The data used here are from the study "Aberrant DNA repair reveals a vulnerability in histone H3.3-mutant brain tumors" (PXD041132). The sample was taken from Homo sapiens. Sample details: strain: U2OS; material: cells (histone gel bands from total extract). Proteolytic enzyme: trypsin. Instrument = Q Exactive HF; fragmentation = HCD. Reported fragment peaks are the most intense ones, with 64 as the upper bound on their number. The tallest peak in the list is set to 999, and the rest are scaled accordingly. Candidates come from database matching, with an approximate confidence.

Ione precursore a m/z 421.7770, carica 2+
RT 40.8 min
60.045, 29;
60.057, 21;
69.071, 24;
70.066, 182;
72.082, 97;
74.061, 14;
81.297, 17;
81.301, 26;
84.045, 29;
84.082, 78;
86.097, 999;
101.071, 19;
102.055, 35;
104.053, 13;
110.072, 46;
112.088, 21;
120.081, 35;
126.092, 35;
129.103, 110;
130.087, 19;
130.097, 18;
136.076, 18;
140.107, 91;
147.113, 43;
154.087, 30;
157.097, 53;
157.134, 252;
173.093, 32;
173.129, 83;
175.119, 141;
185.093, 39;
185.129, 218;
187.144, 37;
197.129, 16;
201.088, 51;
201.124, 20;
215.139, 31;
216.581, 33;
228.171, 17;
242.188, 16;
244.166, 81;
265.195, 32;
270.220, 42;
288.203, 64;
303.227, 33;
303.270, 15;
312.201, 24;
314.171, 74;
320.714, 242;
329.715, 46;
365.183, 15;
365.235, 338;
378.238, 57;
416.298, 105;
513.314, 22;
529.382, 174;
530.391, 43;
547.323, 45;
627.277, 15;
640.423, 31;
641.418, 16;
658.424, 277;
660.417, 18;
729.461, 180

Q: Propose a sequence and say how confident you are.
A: IAELKLR, 95%

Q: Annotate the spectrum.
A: 86.097 [immonium L/I]; 365.235 [y6²⁺]; 658.424 [y5]; 157.134 [a2]; 320.714 [y5-H2O²⁺]; 185.129 [b2]; 729.461 [y6]; 529.382 [y4]; 175.119 [y1]; 416.298 [y3]; 84.082 [immonium K-NH3]; 314.171 [b3]; 288.203 [y2]; 201.088 [internal AE]; 329.715 [y5²⁺]; 102.055 [immonium E]; 173.093 [internal AE-CO]; 265.195 [y4²⁺]; 84.045 [immonium E-H2O]; 112.088 [immonium R-NH3]; 242.188 [internal LK]

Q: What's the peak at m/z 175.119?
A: For m/z 175.119, the assignment is y1: the last residue (R), charge 1+.

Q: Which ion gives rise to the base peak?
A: m/z 86.097: immonium L/I, the immonium ion of leucine or isoleucine.